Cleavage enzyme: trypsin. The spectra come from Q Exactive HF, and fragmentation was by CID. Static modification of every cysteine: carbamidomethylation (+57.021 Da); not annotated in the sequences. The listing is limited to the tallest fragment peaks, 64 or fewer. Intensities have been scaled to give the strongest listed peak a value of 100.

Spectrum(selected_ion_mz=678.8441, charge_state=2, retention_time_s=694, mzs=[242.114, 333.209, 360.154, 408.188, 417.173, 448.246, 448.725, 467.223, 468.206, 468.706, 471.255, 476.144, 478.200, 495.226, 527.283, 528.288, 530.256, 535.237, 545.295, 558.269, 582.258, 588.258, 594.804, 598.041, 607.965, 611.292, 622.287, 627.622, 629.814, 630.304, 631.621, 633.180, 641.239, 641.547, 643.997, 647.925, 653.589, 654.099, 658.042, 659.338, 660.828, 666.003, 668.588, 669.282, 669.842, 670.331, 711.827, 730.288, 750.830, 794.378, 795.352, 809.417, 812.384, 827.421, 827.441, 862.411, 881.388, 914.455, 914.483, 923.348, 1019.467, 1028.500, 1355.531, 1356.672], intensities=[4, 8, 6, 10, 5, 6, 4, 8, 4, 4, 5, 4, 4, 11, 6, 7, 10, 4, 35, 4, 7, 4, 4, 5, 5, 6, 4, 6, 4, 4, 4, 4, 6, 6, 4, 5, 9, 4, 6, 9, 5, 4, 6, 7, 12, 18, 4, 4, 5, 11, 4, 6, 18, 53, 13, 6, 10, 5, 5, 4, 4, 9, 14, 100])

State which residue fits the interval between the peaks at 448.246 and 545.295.
The difference is 97.049, which corresponds to proline (P), residue mass 97.053.

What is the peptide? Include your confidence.
LGASNSPGQPN[+0.9840]SVK [very likely, 95%]

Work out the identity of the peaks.
  242.114 int(SPG)
  333.209 y3
  448.246 y4
  448.725 y9-H2O++
  527.283 y5-H2O
  530.256 b6
  545.295 y5
  558.269 y11++
  622.287 y13++
  669.842 precursor-H2O++
  670.331 precursor-NH3++
  794.378 b9-H2O
  795.352 b9-NH3
  809.417 y8-H2O
  812.384 b9
  827.421 y8
  914.455 y9
  1028.500 y10
  1356.672 precursor

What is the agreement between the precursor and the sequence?
A theoretical m/z of 678.8413 puts the error at +4.1 ppm.

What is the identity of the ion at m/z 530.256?
The identity of the m/z 530.256 peak is b6: the first 6 residues (LGASNS), charge 1+.

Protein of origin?
RNA-binding protein 25 (Rbm25, B2RY56), residues 667 to 680.

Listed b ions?
b6 and b9.